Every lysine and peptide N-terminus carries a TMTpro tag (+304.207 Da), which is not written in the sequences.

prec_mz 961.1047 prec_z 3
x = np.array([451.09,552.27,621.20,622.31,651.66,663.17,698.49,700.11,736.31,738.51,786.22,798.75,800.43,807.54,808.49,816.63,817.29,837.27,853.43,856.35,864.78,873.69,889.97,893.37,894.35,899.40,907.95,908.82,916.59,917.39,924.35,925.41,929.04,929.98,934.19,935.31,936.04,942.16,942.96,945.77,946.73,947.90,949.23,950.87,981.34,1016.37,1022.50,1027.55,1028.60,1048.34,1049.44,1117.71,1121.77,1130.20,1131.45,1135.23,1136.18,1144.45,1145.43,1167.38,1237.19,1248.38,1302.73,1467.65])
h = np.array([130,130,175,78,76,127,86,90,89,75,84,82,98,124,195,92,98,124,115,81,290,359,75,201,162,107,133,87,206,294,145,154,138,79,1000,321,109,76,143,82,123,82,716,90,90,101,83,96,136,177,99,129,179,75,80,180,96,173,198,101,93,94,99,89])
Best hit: GPNYTSGYGTN[+0.9840]SELSNPSETESER
How sure: 0.65
Other candidates: GPNYTSGYGTNSELSNPSETESER at M+1, 0.15
Neutral mass: 2880.292 Da
Annotated peaks (top candidate): y5 (621.20) | y7 (837.27) | y8 (934.19) | y9 (1048.34) | y11 (1248.38) | y17++ (950.87) | b4 (736.31) | b6 (924.35) | b7 (981.34) | b8 (1144.45) | b10++ (651.66) | b13++ (817.29) | b14++ (873.69) | b15++ (917.39) | b19++ (1131.45) | b14-H2O++ (864.78) | b21-H2O++ (1237.19) | y5 iso1 (622.31) | y8 iso1 (935.31) | y9 iso1 (1049.44)

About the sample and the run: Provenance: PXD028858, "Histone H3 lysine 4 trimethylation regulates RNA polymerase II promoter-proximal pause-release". Sample species: Mus musculus. Sample details: strain: E14 embryonic stem cells, DPY30-mAID; material: cells; extract: immunoprecipitate; mixed conditions: vehicle (DMSO) 0 h and auxin 8 h; anti-RNA polymerase II and IgG control pull-downs. Cleaved with trypsin. The mass spectrometer used was Orbitrap Fusion Lumos, with CID as the fragmentation method. Fragments were measured at unit resolution, so match them within 0.5 m/z.